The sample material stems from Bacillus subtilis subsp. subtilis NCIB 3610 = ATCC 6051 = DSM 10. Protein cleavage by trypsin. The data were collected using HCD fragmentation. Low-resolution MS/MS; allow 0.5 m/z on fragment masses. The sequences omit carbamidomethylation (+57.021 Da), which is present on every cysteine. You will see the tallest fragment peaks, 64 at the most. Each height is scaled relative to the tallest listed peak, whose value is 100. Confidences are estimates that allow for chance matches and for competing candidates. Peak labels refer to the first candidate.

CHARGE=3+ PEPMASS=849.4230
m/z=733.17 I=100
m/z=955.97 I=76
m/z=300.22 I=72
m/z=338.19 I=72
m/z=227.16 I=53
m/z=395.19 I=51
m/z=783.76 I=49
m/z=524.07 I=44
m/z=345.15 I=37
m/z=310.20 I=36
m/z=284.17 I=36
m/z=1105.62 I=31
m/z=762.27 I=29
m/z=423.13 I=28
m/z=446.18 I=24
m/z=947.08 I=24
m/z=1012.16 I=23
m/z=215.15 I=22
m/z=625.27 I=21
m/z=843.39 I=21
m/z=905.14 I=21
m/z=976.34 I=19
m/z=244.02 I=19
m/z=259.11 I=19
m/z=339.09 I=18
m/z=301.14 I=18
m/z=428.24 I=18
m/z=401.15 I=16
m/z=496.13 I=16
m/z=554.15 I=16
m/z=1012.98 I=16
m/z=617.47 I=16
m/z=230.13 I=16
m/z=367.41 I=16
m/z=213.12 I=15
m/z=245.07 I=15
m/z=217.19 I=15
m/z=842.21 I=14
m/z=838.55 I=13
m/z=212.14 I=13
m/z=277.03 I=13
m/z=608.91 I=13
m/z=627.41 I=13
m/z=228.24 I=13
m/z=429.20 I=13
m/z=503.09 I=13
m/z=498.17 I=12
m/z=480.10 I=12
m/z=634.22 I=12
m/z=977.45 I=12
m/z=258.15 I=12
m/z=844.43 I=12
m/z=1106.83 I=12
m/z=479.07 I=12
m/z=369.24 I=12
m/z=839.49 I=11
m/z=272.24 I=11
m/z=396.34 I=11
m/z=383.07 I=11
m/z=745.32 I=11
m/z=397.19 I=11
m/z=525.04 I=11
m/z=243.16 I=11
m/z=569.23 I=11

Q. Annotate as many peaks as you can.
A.
733.17	y12 2+
338.19	b3
395.19	b4
783.76	y13 2+
524.07	b5
310.20	a3
762.27	y6
423.13	y3
1012.16	y17 2+
625.27	y5
843.39	precursor-H2O 3+
905.14	y15 2+
976.34	y8
259.11	y2-NH3
554.15	y4
212.14	y3 2+
977.45	y8 isotope
396.34	b4 isotope
745.32	y6-NH3
525.04	b5 isotope

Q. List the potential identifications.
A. (-17.03)-QLIGEITDQTPVYETIHAMFEK, secure, 99%

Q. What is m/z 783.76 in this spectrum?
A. The peak at m/z 783.76 comes from y13 2+, that is, the last 13 residues (TPVYETIHAMFEK), charge 2+.

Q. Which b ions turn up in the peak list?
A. b3, b4 and b5.